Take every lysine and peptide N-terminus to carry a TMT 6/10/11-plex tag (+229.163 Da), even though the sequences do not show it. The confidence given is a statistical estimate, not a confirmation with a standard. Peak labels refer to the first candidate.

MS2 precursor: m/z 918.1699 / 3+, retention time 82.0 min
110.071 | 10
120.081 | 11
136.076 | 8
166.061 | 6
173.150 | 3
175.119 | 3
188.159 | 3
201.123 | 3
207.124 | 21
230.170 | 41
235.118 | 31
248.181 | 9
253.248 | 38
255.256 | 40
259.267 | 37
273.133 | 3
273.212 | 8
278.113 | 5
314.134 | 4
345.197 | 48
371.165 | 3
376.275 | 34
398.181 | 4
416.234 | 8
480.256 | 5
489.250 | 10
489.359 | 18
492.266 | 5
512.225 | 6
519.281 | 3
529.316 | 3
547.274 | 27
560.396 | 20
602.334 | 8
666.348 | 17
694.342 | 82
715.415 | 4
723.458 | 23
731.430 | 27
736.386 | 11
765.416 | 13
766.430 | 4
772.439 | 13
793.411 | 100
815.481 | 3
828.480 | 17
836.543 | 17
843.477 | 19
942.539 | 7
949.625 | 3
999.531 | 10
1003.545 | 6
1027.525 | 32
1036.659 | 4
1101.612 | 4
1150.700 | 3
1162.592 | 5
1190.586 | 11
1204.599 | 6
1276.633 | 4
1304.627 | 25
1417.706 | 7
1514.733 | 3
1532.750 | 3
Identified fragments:
ion	m/z
y1 +K	376.275
y2 +L	489.359
y3 +A	560.396
y4 +Y	723.458
y5 +I	836.543
y6 +I	949.625
y7 +S	1036.659
y8 +N	1150.700
b1 +N[Deamidated]	345.197
b2 +A	416.234
b3 +M	547.274
b4 +F	694.342
b5 +V	793.411
b7 +PH	1027.525
b8 +Y	1190.586
b9 +N	1304.627
b10 +L	1417.706
b11-NH3	1514.733
a3	519.281
a4	666.348
a5	765.416
a7	999.531
a8	1162.592
a9	1276.633
SI internal	201.123
PH-CO internal	207.124
PH internal	235.118
YN internal	278.113
PHY internal	398.181
PHYN internal	512.225
immonium H	110.071
immonium F	120.081
immonium Y	136.076
whole tag	230.170
Peptide: N[Deamidated]AMFVPHYNLNANSIIYALK
Probability correct: 99%
Formula: C122[13C]8H200N28[15N]2O33S; Calculated mass: 2751.4824 Da; Explained intensity: 68%; Residues the ladder does not order: P6-H7, N11-A12

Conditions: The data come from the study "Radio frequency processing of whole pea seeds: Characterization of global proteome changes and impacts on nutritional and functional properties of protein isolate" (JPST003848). In terms of species, the sample is from Lathyrus oleraceus subsp. oleraceus. The proteins underwent trypsin digestion. Measurements were performed with Q Exactive as the instrument.